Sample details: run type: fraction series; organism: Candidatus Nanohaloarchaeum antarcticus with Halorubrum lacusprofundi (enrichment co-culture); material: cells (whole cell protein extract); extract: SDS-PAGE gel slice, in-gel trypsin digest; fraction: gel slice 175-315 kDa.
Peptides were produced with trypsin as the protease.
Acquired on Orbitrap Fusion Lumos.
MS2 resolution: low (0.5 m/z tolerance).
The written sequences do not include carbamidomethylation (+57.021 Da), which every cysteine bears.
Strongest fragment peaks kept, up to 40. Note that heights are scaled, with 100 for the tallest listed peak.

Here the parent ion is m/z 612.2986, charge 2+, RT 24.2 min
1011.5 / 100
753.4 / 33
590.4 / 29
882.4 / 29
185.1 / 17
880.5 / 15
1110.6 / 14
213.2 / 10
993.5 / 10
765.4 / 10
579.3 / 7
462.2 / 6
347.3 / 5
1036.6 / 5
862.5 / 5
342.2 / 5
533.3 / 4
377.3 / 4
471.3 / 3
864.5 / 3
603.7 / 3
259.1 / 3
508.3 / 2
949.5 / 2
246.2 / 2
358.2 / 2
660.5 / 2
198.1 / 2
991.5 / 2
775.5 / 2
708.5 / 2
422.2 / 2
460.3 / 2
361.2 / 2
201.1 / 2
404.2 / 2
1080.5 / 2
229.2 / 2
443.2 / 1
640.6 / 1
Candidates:
1) IVEEYGADTAR (confidence 0.99)
Modifications: none
Molecular formula: C52H82N14O20
Calculated monoisotopic mass: 1222.5830 Da
Precursor error: -0.3 ppm
Backbone bonds with an ion: 9 of 10
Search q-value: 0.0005
Observed mass: 1222.583 Da
Order not shown by the fragments: A10-R11
Interpreted peaks:
y2+ 246.2
y3+ 347.3
y4+ 462.2
y5+ 533.3
y6+ 590.4
y7+ 753.4
y7++ 377.3
y8+ 882.4
y9+ 1011.5
y10+ 1110.6
b2+ 213.2
b3+ 342.2
b4+ 471.3
y2-NH3+ 229.2
y8-H2O+ 864.5
y9-H2O+ 993.5
a2+ 185.1